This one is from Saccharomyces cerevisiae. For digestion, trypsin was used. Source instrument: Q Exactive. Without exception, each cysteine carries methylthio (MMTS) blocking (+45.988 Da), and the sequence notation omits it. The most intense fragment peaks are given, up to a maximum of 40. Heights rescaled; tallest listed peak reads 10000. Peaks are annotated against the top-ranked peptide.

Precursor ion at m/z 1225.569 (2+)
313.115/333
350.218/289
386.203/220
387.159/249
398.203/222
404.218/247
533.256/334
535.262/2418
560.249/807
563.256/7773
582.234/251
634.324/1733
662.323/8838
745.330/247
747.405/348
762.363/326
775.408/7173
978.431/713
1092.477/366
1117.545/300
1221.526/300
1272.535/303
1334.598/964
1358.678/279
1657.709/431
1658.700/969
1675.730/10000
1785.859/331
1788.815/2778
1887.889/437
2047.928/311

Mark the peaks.
313.115 [b3+]; 350.218 [int LHV]; 386.203 [y3-H2O+]; 404.218 [y3+]; 533.256 [y4+]; 535.262 [a5+]; 563.256 [b5+]; 662.323 [b6+]; 745.330 [y6-NH3+]; 762.363 [y6+]; 775.408 [b7+]; 978.431 [y8+]; 1092.477 [y9+]; 1117.545 [y19-H2O++]; 1221.526 [y10+]; 1334.598 [y11+]; 1358.678 [b12+]; 1657.709 [y14-H2O+]; 1658.700 [y14-NH3+]; 1675.730 [y14+]; 1788.815 [y15+]; 1887.889 [y16+]

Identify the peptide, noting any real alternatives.
(-17.03)-QSNLHVIPEDLENSEQTEQEK
Est. probability: 0.99
Competing matches: none found